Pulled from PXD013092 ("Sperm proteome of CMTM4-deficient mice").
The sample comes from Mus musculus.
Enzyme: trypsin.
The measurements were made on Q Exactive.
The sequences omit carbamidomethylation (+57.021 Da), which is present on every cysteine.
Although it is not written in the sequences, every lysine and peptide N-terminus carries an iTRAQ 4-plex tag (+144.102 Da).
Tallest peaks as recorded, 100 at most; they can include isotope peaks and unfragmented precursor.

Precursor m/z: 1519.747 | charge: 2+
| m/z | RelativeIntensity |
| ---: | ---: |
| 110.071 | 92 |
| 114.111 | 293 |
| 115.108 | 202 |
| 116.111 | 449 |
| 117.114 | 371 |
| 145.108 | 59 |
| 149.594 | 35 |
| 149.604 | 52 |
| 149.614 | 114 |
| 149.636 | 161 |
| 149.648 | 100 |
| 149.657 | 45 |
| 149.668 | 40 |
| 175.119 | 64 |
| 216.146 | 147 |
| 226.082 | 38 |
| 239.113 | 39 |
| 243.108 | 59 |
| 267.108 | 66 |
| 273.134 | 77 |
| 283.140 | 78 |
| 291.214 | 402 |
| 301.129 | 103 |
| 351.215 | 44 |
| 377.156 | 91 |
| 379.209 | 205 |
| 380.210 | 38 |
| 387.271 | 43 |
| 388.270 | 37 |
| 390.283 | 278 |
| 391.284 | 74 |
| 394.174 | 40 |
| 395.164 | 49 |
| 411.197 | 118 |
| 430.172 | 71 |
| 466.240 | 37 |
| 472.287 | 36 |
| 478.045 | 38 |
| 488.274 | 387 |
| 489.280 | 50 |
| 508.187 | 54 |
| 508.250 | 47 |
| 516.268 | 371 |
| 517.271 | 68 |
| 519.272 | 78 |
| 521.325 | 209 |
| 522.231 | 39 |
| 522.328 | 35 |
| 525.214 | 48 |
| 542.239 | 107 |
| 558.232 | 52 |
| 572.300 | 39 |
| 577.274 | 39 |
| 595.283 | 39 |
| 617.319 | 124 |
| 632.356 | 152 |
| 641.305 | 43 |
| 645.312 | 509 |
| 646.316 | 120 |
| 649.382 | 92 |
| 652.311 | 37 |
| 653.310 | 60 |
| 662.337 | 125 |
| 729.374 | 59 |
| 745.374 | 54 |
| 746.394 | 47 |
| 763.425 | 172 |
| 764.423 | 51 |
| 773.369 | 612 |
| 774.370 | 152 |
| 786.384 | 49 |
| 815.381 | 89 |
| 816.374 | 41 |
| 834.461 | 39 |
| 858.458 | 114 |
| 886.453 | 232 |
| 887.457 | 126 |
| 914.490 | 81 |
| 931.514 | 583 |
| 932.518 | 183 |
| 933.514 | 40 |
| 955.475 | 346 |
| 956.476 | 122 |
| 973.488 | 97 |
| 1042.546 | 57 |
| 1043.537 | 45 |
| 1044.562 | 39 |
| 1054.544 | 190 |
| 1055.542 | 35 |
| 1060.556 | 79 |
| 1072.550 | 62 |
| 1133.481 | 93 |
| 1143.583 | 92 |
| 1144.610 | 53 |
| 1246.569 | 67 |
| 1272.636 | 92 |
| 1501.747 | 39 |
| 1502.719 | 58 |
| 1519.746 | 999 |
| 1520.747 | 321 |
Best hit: AYHEQLSVAEITNACFEPANQMVK, probability 99%
Monoisotopic mass: 3037.4881 Da
Explained intensity: 82%
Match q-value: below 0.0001
Matched peaks: 110.071 = immonium H; 114.111 = reporter; 115.108 = reporter; 116.111 = reporter; 117.114 = reporter; 145.108 = tag ion; 216.146 = b1; 239.113 = internal HE-CO; 243.108 = internal NQ; 267.108 = internal HE; 273.134 = internal YH-CO; 283.140 = internal PAN; 291.214 = y1; 301.129 = internal YH; 351.215 = a2; 377.156 = internal HEQ-H2O; 379.209 = b2; 380.210 = b2 M+1; 390.283 = y2; 391.284 = y2 M+1; 395.164 = internal HEQ; 411.197 = internal PANQ; 430.172 = internal YHE; 488.274 = a3; 489.280 = a3 M+1; 508.187 = internal ACFE; 508.250 = internal HEQL; 516.268 = b3; 517.271 = b3 M+1; 521.325 = y3; 522.328 = y3 M+1; 542.239 = internal PANQM; 558.232 = internal YHEQ; 617.319 = a4; 632.356 = y4-NH3; 641.305 = internal PANQMV; 645.312 = b4; 646.316 = b4 M+1; 649.382 = y4; 745.374 = a5; 746.394 = y5-NH3; 763.425 = y5; 764.423 = y5 M+1; 773.369 = b5; 774.370 = b5 M+1; 834.461 = y6; 858.458 = a6; 886.453 = b6; 887.457 = b6 M+1; 914.490 = y7-NH3; 931.514 = y7; 932.518 = y7 M+1; 933.514 = y7 M+2; 955.475 = b7-H2O; 956.476 = b7-H2O M+1; 973.488 = b7; 1042.546 = y8-H2O; 1044.562 = a8; 1054.544 = b8-H2O; 1055.542 = b8-H2O M+1; 1060.556 = y8; 1072.550 = b8; 1143.583 = b9; 1272.636 = b10; 1519.746 = parent^2